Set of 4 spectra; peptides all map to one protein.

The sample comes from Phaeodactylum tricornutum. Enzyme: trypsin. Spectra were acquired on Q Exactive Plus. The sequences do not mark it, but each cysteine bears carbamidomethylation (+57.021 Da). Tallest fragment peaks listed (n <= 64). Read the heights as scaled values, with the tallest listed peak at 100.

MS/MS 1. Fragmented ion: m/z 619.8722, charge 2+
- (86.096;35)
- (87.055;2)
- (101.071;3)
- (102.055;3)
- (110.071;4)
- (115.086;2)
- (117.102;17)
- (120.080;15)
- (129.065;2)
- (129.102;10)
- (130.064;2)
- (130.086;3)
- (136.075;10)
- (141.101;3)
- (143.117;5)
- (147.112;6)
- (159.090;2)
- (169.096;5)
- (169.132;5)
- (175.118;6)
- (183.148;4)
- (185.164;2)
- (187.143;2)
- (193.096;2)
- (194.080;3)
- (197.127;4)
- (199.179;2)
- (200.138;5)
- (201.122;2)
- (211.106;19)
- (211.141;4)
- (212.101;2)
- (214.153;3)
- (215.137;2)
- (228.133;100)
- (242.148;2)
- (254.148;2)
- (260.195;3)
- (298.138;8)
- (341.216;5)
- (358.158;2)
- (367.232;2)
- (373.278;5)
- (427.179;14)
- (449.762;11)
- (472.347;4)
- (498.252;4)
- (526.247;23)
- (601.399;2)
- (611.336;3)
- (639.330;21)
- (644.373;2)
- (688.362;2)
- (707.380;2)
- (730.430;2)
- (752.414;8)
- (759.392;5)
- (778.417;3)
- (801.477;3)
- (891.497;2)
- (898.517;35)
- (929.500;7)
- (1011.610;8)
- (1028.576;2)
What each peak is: y1 = 147.112; y2 = 260.195; y3 = 373.278; y4 = 472.347; y6 = 730.430; y8 = 898.517; y8 2+ = 449.762; y9 = 1011.610; b2 = 228.133; b3 = 341.216; y1-H2O = 129.102; y1-NH3 = 130.086; b2-NH3 = 211.106; a2 = 200.138; int(PA-CO) = 141.101; int(PA) = 169.096; int(IP-CO) = 183.148; int(IP) = 211.141; int(QI-CO) = 214.153; int(QI) = 242.148; int(PAE) = 298.138; int(EEV) = 358.158; int(PAEE) = 427.179; int(PAEEV) = 526.247; int(PAEEVI) = 639.330; immonium L/I = 86.096; immonium Q = 101.071; immonium E = 102.055
Best match: VQIPAEEVIIK (99%)

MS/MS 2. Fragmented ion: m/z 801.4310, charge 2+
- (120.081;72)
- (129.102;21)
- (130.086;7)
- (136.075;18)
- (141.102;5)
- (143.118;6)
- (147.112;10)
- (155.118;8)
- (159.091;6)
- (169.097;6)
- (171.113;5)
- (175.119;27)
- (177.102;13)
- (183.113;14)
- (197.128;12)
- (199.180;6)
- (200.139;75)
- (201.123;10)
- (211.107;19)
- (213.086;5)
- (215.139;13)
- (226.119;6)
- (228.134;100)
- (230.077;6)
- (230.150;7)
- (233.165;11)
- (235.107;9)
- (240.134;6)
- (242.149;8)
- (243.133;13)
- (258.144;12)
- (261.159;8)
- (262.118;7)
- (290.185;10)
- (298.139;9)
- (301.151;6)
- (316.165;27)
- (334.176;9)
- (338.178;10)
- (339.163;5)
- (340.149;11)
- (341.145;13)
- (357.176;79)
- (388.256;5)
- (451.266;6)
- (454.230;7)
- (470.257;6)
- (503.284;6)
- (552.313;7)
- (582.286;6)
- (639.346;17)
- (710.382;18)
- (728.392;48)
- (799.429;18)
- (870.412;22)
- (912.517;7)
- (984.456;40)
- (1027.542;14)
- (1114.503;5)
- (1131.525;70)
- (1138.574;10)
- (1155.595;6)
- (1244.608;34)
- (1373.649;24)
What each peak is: y1 = 147.112; y3 = 388.256; y4 = 503.284; y6 = 728.392; y7 = 799.429; y8 = 912.517; y9 = 1027.542; y10 = 1155.595; b3 = 334.176; y1-H2O = 129.102; y1-NH3 = 130.086; y2-NH3 = 258.144; y6-H2O = 710.382; y10-NH3 = 1138.574; b2-H2O = 169.097; b3-H2O = 316.165; int(PQD) = 341.145; int(PQDI) = 454.230; int(PQDIQ) = 582.286; immonium F = 120.081
Best match: VSFLQDLAPQDIQK (99%)
Likely co-fragmented peptide: NLEIFNCASTLYR, charge 2, m/z 800.89; its peaks: y1 = 175.119; b2 = 228.134; b3 = 357.176; y3 = 451.266; b4 = 470.257; y4 = 552.313; y5 = 639.346; y7 = 870.412; y8 = 984.456; y9 = 1131.525; y10 = 1244.608; y11 = 1373.649

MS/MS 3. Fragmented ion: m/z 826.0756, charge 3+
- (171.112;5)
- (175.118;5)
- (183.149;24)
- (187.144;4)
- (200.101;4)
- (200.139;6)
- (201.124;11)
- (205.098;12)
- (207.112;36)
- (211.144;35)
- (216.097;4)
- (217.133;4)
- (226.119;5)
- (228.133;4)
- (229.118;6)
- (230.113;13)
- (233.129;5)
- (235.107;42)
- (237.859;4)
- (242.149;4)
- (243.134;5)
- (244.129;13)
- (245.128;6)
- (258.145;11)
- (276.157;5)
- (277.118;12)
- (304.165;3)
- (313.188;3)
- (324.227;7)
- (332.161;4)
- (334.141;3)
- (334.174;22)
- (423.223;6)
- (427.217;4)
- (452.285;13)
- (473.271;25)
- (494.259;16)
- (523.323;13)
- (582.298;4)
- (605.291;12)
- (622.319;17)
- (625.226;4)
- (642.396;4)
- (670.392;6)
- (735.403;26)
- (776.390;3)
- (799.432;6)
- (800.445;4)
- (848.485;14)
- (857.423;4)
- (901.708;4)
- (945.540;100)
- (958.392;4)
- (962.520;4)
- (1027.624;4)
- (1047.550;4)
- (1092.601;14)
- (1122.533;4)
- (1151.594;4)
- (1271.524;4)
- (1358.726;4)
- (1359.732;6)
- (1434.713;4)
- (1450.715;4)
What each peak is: y2 = 276.157; y3 = 423.223; y4 = 494.259; y5 = 622.319; y6 = 735.403; y7 = 848.485; y8 = 945.540; y8 2+ = 473.271; y9 = 1092.601; b2 = 235.107; b3 = 334.174; b8 = 958.392; b11 = 1271.524; y2-H2O = 258.145; y5-NH3 = 605.291; a2 = 207.112; int(PL-CO) = 183.149; int(QA) = 200.101; int(PL) = 211.144; int(FP-CO) = 217.133; int(IQ) = 242.149; int(EL) = 243.134; int(FP) = 245.128; int(FE) = 277.118; int(IQA) = 313.188; int(PLI) = 324.227; int(PSEL) = 427.217; int(PLIQ) = 452.285; int(PLIQA) = 523.323; int(PLIQAF) = 670.392
Best match: SFVFENM(+15.99)SPSELFPLIQAFEK (99%)

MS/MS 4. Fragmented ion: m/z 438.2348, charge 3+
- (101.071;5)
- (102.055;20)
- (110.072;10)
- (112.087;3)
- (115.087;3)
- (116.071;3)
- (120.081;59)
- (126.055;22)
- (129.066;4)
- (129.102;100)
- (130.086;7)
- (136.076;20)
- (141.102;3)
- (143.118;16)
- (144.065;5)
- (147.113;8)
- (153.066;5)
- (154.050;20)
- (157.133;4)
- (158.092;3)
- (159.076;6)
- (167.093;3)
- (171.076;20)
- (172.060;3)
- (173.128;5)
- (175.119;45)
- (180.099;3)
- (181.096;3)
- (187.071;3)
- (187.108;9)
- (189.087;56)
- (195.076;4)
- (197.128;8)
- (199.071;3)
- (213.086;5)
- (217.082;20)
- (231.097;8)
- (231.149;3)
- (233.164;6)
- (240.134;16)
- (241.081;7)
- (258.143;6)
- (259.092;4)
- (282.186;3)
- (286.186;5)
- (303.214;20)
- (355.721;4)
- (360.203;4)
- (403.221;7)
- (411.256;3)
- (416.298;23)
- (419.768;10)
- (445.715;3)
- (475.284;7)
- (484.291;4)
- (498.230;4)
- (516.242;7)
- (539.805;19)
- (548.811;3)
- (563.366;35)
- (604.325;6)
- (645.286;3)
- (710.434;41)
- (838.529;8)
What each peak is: y1 = 175.119; y2 = 303.214; y3 = 416.298; y4 = 563.366; y4 2+ = 282.186; y5 = 710.434; y5 2+ = 355.721; y6 = 838.529; y6 2+ = 419.768; y7 2+ = 484.291; y8 2+ = 548.811; b2 = 217.082; y1-NH3 = 158.092; y2-NH3 = 286.186; y6-NH3 2+ = 411.256; y7-H2O 2+ = 475.284; y8-H2O 2+ = 539.805; y9-H2O 2+ = 604.325; b2-H2O = 199.071; a2 = 189.087; int(EE-CO) = 231.097; int(EK-H2O) = 240.134; int(EE-H2O) = 241.081; int(EK) = 258.143; int(EE) = 259.092; immonium E = 102.055; immonium R-NH3 = 112.087; immonium F = 120.081
Best match: SEEEKFFIKR (99%)

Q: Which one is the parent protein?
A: Cyclic nucleotide-binding domain-containing protein (PTTT1_LOCUS46692, A0A8J9SDY8).

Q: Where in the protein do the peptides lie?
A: SEEEKFFIKR (10-19), SFVFENMSPSELFPLIQAFEK (24-44), VQIPAEEVIIK (45-55), VSFLQDLAPQDIQK (143-156).

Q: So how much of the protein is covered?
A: Of 261 residues, they cover 56 (21%).